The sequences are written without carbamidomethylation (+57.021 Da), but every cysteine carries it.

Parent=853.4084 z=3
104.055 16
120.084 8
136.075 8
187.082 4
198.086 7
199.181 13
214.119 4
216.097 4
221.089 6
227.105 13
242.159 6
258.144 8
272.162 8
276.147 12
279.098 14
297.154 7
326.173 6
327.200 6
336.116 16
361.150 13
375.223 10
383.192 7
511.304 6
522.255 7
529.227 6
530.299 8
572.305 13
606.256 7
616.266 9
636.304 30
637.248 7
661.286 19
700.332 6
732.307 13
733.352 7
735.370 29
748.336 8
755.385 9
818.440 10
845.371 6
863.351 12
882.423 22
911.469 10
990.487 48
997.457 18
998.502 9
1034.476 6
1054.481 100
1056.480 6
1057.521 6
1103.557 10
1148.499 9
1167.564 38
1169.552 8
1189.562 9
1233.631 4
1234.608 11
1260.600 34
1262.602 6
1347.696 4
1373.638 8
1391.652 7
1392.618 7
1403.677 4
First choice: ILQSSPEVGYDAMLGDFVNM[+15.9949]VEK
Assignment confidence: very strong
Modified residues: oxidation on M20
Precursor error: -1.8 ppm
Bonds covered: 12 of 22
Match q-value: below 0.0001
Fragment annotation:
ion	m/z
y9	1054.481
y9-CH4SO	990.487
y10	1167.564
b12	1260.600
y5	636.304
y6	735.370
y7	882.423
y8	997.457
int. GYD	336.116
immonium M	104.055
a2	199.181
int. VNM[+15.9949]	361.150
y11-CH4SO	1234.608
b9	911.469
y7-CH4SO	818.440
y3	375.223
b11	1189.562
b7	755.385
immonium F	120.084
immonium Y	136.075
y2-H2O	258.144
b13-H2O	1373.638
y4	522.255
int. PEVG	383.192
int. QS-H2O	198.086
b13	1391.652
int. GY	221.089
b10-NH3	1057.521
int. VN	214.119
int. QS	216.097

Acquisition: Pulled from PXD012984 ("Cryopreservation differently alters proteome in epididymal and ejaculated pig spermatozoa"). Taxonomy: Sus scrofa domesticus. Conditions of this sample: material: spermatozoa. The peptides come from proteins digested with trypsin. What were the spectra measured on? TripleTOF 5600.